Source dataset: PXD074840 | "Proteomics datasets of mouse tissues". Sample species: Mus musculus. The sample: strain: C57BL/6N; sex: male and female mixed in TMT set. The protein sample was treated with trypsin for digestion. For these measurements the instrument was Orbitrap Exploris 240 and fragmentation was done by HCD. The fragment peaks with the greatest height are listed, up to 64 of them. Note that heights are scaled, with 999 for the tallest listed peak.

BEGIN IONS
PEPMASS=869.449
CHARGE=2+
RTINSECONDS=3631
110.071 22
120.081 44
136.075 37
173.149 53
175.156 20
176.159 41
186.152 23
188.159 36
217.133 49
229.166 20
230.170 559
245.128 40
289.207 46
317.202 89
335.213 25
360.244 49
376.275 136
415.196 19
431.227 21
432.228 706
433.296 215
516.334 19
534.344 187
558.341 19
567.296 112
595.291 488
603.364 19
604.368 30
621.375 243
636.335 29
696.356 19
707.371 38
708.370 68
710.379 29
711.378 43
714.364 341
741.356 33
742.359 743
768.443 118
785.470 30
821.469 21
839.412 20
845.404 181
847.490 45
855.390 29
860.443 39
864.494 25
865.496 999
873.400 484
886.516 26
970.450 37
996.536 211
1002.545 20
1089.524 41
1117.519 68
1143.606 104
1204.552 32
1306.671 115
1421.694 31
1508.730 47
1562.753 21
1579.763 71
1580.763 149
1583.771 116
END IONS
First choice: (tmt)-SDYFMPFSTGK(tmt) - near certain, 99%
PTMs: a TMT 6/10/11-plex tag on the N-terminus and a TMT 6/10/11-plex tag on K11 | Molecular formula: C75[13C]8H122N14[15N]2O22S | Monoisotopic mass: 1736.8849 Da | Explained intensity: 85% | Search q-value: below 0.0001 | Stretches of unproven order: none
Peak assignments: Imm-F (120.081), Imm-Y (136.075), internal-PF-CO (217.133), intact tag (230.170), internal-PF (245.128), a1 (289.207), b1 (317.202), y1 (376.275), b2 (432.228), y2 (433.296), y3-H2O (516.334), y3 (534.344), a3 (567.296), b3 (595.291), y4-H2O (603.364), y4 (621.375), a4 (714.364), b4 (742.359), y5 (768.443), a5 (845.404), y6-H2O (847.490), b5-H2O (855.390), prec-H2O++ (860.443), y6 (865.496), b5 (873.400), b6 (970.450), y7 (996.536), a7 (1089.524), b7 (1117.519), y8 (1143.606), b8 (1204.552), y9 (1306.671), y10 (1421.694)